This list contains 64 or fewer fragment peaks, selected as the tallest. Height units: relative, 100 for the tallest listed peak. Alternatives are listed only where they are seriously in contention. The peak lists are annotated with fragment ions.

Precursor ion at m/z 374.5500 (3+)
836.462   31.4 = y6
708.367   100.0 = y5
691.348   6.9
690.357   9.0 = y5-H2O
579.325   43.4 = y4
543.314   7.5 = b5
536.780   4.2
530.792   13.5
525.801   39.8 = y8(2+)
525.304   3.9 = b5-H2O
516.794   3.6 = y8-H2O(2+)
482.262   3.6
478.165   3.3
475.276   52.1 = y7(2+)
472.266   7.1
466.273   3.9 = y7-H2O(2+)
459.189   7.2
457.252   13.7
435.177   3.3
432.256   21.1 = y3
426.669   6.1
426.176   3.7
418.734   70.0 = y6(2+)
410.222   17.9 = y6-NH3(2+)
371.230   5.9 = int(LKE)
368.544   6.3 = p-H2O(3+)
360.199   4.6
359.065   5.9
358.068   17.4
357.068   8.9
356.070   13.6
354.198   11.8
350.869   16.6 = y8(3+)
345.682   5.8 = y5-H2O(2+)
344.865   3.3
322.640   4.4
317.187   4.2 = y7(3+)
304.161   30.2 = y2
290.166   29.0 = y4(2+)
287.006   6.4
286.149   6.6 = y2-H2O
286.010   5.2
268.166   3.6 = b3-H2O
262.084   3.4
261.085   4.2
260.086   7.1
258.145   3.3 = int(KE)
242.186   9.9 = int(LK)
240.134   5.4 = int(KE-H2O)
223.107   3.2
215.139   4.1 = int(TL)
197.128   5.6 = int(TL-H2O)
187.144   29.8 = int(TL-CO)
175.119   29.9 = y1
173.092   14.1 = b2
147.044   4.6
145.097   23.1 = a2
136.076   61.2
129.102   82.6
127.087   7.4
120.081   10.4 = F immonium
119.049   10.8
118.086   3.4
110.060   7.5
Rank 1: ATLKEFKER
Assignment confidence: 99%
Mods: none
Error: +3.7 ppm
Intensity explained: 65%
Taxon: Homo sapiens
Observed mass: 1120.628 Da
Stretches of unproven order: none

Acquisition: Taxon: Homo sapiens. Digest: trypsin. For these spectra the fragmentation method was HCD.